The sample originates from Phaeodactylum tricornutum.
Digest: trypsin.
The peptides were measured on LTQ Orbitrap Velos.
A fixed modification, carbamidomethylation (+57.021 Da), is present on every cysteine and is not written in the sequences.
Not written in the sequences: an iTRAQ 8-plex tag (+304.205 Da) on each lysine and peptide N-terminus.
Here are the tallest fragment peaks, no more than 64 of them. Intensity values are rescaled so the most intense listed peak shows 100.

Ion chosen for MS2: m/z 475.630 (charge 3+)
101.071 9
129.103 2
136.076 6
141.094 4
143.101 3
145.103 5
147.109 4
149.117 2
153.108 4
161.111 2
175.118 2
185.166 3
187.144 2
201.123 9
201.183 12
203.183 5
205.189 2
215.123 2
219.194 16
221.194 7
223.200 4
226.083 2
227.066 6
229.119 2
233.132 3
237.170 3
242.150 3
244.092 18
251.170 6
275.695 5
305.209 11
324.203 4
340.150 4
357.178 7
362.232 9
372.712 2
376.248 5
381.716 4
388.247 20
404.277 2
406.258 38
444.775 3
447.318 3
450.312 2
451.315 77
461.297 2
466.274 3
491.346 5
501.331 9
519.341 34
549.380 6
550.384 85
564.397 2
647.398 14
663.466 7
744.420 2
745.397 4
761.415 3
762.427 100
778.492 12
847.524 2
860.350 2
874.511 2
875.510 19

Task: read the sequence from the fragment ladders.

The precursor's neutral mass is 1423.868 Da, given m/z 475.630 and charge 3+.

The y ions, taken from the C-terminus, build up from water plus a proton (19.018):
y1 451.315: +432.297 = K(+304.21)
y2 550.384: +99.069 = V
y3 663.466: +113.082 = L/I
y4 778.492: +115.026 = D
The last y ion falls 646.38 short of MH+, which corresponds to a mass that would fit R + W, after taking off the terminal +304.21

From a start of one proton (1.007), the b ions read from the N-terminal end:
b1 406.258: +405.251 = T with the terminal +304.21
b2 519.341: +113.083 = L/I
b3 647.398: +128.057 = Q
b4 762.427: +115.029 = D
b5 875.510: +113.083 = L/I
How far from the last b ion to MH+ minus water? 531.35 = a mass that would fit K(+304.21) + V

The peptide TIQDIVK is the match, with a theoretical mass of 1423.886 Da. The masses do not tell L from I, so that choice is not read from the ladders.

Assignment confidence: fairly confident, 90%
Annotated peaks: Imm-Q = 101.071 | int(DI-CO) = 201.123 | int(DI) = 229.119 | int(IQ) = 242.150 | int(QD) = 244.092 | y2++ = 275.695 | whole tag = 305.209 | b1+ = 406.258 | y5-H2O++ = 444.775 | y1+ = 451.315 | a2+ = 491.346 | b2-H2O+ = 501.331 | b2+ = 519.341 | y2+ = 550.384 | b3+ = 647.398 | y3+ = 663.466 | b4-H2O+ = 744.420 | b4-NH3+ = 745.397 | b4+ = 762.427 | y4+ = 778.492 | b5+ = 875.510